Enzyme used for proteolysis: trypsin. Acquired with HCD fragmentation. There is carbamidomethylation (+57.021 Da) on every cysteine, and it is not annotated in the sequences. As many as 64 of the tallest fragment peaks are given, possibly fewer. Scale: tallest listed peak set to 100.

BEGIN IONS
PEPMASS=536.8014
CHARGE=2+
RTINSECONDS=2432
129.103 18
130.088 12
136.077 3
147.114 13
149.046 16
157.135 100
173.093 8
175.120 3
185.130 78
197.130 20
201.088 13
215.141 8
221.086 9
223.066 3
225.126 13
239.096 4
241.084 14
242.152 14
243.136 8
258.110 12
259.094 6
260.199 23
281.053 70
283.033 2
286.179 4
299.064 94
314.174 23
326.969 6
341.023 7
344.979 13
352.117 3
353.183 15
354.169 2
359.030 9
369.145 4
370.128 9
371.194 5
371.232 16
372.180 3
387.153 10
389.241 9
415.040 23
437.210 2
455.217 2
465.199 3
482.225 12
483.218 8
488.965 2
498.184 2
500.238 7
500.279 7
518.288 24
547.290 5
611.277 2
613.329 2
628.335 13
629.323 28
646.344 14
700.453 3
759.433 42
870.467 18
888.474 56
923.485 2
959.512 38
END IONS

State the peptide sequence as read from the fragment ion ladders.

In neutral form, the 2+ precursor at m/z 536.8014 has a mass of 1071.588 Da.

Starting from water plus a proton (19.018), the y series reads from the C-terminus:
y1 147.114: +128.096 = K
y2 260.199: +113.085 = L/I
y3 389.241: +129.042 = maybe E
y4 518.288: +129.047 = E
y5 646.344: +128.056 = Q
y6 759.433: +113.089 = L/I
y7 888.474: +129.041 = E
y8 959.512: +71.038 = A
Gap between the last y ion and the whole peptide (MH+): 113.08 = L/I

b ions, from the N-terminus, starting at a proton (1.007):
b2 185.130: +184.123 = a mass that would fit A + L/I
b3 314.174: +129.044 = E

From these steps alone: LAELQE<gap 129.042>LK. Leu and Ile weigh the same, so both are written L.

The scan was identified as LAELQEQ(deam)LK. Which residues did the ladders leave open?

Q(deam) weighs 129.043, for the gap of 129.042.
Total: 1071.581 Da calculated, 1071.588 Da from the precursor.

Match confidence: 0.99
Peak labels:
mz,ion
129.10,y1-H2O
130.09,y1-NH3
147.11,y1
157.14,a2
173.09,int(AE-CO)
185.13,b2
201.09,int(AE)
215.14,int(EL-CO)
225.13,int(EL-H2O)
241.08,int(EQ(deam)-H2O)
242.15,int(LQ)
243.14,int(EL)
258.11,int(QE)
259.09,int(EQ(deam))
260.20,y2
286.18,a3
314.17,b3
353.18,int(ELQ-H2O)
354.17,int(EQ(deam)L-H2O)
369.15,int(QEQ(deam)-H2O)
371.19,int(ELQ)
371.23,y3-H2O
372.18,int(EQ(deam)L)
387.15,int(QEQ(deam))
389.24,y3
500.24,int(ELQE)
500.28,y4-H2O
518.29,y4
628.34,y5-H2O
629.32,y5-NH3
646.34,y5
759.43,y6
870.47,y7-H2O
888.47,y7
959.51,y8